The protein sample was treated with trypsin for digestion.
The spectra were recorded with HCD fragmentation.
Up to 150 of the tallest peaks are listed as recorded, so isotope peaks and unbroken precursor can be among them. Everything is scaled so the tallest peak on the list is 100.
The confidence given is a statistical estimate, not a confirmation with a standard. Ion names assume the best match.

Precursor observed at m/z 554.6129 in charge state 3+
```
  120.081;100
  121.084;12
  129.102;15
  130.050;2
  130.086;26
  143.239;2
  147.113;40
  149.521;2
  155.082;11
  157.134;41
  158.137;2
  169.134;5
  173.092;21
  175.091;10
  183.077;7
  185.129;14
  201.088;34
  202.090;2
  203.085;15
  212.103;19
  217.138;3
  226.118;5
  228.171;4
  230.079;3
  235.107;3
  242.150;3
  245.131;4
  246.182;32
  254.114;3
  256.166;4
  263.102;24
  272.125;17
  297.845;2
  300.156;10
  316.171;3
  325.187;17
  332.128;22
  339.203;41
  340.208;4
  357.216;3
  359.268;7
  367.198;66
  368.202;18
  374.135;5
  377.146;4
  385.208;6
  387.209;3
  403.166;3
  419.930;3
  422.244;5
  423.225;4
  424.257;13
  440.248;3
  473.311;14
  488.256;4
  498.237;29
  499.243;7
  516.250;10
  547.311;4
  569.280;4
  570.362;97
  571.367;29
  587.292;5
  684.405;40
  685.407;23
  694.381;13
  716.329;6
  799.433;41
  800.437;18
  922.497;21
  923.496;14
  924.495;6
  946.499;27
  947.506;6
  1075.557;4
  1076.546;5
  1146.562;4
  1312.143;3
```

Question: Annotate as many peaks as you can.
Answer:
147.113,y1
246.182,y2
359.268,y3
473.311,y4
570.362,y5
684.405,y6
799.433,y7
946.499,y8
201.088,b2
272.125,b3
385.208,b4
516.250,b5
587.292,b6
716.329,b7
129.102,y1-H2O
130.086,y1-NH3
228.171,y2-H2O
183.077,b2-H2O
254.114,b3-H2O
367.198,b4-H2O
498.237,b5-H2O
569.280,b6-H2O
173.092,a2
357.216,a4
488.256,a5
157.134,int AL-CO
175.091,int MA-CO
185.129,int AL
203.085,int MA
212.103,int NP
217.138,int LM-CO
230.079,int DN
235.107,int FD-CO
245.131,int LM
256.166,int AAL
263.102,int FD
316.171,int ALM
325.187,int PNI
332.128,int MAE
377.146,int FDN
387.209,int AALM
424.257,int PNIV
120.081,imm F
121.084,imm F isotope
158.137,int AL-CO isotope
202.090,b2 isotope
368.202,b4-H2O isotope
499.243,b5-H2O isotope
571.367,y5 isotope
685.407,y6 isotope
800.437,y7 isotope
947.506,y8 isotope

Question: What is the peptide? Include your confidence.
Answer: EAALMAEFDNPNIVK [confident, 99%]

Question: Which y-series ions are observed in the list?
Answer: y1, y2, y3, y4, y5, y6, y7 and y8.

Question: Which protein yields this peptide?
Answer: Muscle, skeletal receptor tyrosine-protein kinase (MUSK, O15146), residues 626 to 640.

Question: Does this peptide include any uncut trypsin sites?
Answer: Missed cleavages: none.